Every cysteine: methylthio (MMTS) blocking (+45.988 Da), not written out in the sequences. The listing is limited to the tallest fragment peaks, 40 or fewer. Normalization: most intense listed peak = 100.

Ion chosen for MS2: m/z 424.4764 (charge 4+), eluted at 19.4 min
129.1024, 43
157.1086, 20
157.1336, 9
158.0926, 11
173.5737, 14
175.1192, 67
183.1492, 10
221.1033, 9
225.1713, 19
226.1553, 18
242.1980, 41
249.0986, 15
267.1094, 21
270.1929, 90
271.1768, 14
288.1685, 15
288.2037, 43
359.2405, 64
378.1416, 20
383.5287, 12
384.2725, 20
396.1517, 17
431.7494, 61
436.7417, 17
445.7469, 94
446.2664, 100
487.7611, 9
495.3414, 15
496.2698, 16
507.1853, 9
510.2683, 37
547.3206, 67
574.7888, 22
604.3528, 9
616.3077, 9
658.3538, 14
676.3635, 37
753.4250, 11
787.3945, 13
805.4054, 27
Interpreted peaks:
157.1086	y1-H2O
158.0926	y1-NH3
175.1192	y1
226.1553	internal-PK
242.1980	a2
249.0986	internal-EH-H2O
267.1094	internal-EH
270.1929	b2
271.1768	y2-NH3
288.2037	y2
359.2405	y3
378.1416	internal-EEH-H2O
383.5287	b9+++
396.1517	internal-EEH
436.7417	b7-H2O++
445.7469	b7++
495.3414	b4
510.2683	b8++
547.3206	y5
574.7888	b9++
616.3077	b10-H2O++
658.3538	y6-H2O
676.3635	y6
753.4250	b6
787.3945	y7-H2O
805.4054	y7
Interpretation: RLPKEEHEETSAIR
Assignment confidence: 0.99
Next best: none in contention
Mods: none
Error: +1.0 ppm
Share of listed intensity explained: 71%
Bond coverage: 9 of 13
Taxon: Mus musculus
Precursor neutral mass: 1693.876 Da

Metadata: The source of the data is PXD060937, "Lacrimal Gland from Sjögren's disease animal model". In terms of species, the sample is from Mus musculus. Recorded for this sample: material: lacrimal gland; strain: BALB/c; health: healthy control; time: 38 weeks of age; extract: urea lysate, S-Trap tryptic digest. Enzyme: trypsin. Which instrument and fragmentation? Orbitrap Fusion ETD and HCD.